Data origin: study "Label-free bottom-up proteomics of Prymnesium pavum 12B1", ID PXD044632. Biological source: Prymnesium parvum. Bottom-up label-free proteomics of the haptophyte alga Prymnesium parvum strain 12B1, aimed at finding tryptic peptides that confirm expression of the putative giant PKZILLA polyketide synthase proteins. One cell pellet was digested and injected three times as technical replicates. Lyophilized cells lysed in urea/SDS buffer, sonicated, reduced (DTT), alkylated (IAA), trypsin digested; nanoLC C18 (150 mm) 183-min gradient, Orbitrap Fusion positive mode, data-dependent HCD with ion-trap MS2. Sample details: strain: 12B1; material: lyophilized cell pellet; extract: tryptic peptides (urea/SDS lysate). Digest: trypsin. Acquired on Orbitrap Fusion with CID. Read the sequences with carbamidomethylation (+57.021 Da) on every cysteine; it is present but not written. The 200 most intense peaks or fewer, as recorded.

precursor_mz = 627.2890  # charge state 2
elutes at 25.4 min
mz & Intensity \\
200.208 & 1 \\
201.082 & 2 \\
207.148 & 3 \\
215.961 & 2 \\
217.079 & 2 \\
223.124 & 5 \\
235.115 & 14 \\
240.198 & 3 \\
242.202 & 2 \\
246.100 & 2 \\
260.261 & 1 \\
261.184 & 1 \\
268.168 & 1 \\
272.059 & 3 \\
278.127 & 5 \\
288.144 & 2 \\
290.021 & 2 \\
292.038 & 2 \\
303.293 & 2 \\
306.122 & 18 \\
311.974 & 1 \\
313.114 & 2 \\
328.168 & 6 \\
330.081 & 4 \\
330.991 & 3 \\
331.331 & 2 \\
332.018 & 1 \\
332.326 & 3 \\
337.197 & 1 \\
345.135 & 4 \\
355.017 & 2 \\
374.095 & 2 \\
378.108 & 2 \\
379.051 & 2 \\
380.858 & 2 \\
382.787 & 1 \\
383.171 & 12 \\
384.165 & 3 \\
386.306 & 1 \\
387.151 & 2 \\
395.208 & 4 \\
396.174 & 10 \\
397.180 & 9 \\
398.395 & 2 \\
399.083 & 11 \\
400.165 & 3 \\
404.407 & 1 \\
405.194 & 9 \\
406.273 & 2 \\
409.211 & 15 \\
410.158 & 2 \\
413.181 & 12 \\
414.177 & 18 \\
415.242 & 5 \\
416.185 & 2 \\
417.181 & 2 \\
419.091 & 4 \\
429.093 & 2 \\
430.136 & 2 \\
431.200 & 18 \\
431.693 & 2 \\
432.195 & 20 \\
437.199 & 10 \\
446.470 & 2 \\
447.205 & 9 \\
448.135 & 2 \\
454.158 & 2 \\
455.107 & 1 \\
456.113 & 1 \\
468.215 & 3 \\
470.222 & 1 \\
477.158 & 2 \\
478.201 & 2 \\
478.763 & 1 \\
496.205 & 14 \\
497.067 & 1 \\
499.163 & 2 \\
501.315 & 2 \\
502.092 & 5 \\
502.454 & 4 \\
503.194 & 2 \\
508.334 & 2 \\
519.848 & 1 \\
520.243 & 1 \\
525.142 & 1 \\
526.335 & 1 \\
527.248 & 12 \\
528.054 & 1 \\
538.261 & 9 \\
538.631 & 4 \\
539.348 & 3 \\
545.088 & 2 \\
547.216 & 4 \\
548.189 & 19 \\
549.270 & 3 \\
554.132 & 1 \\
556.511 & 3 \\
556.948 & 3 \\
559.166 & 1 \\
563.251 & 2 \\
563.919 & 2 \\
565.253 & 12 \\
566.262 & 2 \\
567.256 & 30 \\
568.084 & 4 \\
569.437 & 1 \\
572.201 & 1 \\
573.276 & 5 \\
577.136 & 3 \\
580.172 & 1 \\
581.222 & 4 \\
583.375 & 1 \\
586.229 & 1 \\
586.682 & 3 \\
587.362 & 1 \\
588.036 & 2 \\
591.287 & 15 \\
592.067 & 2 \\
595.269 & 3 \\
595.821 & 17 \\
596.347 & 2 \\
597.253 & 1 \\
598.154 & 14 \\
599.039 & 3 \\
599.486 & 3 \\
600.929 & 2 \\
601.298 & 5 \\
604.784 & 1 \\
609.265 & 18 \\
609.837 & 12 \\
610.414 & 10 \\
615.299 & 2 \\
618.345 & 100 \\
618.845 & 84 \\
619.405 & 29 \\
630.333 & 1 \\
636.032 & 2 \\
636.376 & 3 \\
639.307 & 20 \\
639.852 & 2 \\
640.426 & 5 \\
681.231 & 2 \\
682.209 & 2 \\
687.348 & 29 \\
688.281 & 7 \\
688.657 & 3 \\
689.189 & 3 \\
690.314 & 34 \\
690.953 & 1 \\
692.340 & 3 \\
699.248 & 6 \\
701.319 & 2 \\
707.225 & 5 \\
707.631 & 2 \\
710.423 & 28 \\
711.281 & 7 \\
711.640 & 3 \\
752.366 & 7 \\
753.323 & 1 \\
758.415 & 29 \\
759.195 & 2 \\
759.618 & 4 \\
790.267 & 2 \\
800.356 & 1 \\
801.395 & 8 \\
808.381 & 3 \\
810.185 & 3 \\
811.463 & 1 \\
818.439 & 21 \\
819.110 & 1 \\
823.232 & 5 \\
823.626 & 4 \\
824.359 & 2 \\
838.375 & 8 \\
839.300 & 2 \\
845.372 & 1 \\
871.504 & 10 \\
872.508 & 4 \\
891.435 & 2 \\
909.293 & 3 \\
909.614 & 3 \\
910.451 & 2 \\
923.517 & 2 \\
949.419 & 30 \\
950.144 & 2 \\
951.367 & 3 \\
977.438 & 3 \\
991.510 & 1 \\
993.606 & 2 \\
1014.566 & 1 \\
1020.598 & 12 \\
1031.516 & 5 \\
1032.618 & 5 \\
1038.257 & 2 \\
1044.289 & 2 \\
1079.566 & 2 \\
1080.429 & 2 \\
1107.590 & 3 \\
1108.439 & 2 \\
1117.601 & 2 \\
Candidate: QSEAQATEYAR
P(correct): 90%
Share of listed intensity explained: 6%; Protein match: Endoplasmic reticulum transmembrane protein (AB1Y20_020996, A0AB34JIE7); Residues: 208-218; Stretches of unproven order: S2-E3, Q5-A6, Y9-R11
What each peak is: 345.135 -> b3; 409.211 -> y3; 416.185 -> b4; 520.243 -> y4-H2O; 538.261 -> y4; 563.251 -> y10++; 597.253 -> b6-H2O; 639.307 -> y5; 692.340 -> y6-H2O; 838.375 -> y7; 845.372 -> b8; 891.435 -> y8-H2O; 1108.439 -> y10-NH3